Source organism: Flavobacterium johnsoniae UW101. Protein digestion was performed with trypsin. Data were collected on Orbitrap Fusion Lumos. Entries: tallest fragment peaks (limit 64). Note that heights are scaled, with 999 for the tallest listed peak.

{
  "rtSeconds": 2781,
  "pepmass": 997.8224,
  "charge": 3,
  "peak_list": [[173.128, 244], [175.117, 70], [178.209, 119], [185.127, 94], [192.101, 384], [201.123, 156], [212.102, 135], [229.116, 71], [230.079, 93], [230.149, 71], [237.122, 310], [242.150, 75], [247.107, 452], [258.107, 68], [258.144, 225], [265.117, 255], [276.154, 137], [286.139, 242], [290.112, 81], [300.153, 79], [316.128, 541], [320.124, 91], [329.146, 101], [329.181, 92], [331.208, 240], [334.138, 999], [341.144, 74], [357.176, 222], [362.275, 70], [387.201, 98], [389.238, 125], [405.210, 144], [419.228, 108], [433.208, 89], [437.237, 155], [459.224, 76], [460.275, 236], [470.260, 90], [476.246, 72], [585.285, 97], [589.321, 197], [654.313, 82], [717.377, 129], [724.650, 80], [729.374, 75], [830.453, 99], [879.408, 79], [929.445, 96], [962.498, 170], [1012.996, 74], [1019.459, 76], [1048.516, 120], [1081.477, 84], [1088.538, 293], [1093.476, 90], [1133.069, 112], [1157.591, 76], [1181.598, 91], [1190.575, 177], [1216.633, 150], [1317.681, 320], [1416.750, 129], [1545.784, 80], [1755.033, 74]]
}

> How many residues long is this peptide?
A total of 26 residues.

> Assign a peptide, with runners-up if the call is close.
YTSIFDGIALDSYEVTKEEIQEAIEK
Match confidence: near certain

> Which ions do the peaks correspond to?
internal SI-CO at 173.13; internal IA at 185.13; internal SI at 201.12; internal LD at 229.12; internal TK at 230.15; a2 at 237.12; internal IQ at 242.15; b2-H2O at 247.11; internal QE at 258.11; y2-H2O at 258.14; b2 at 265.12; y2 at 276.15; internal DGI at 286.14; internal ALD at 300.15; internal FDG at 320.12; internal QEA at 329.15; b3-H2O at 334.14; internal DGIA at 357.18; y3 at 389.24; internal IFDG at 433.21; y4 at 460.28; y5 at 589.32; y6 at 717.38; y7 at 830.45; b8-H2O at 879.41; y9 at 1088.54; y20++ at 1133.07; y21++ at 1190.58; y10 at 1216.63; y11 at 1317.68; y12 at 1416.75; y13 at 1545.78

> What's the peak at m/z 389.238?
m/z 389.238 is assigned as y3, that is, the last 3 residues (IEK), charge 1+.

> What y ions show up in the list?
y2, y3, y4, y5, y6, y7, y9, y10, y11, y12, y13, y20 and y21.

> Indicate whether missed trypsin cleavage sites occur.
1; cleavage was missed after K17.

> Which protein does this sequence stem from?
Histidinol dehydrogenase (hisD, A5FFW5), residues 48 to 73.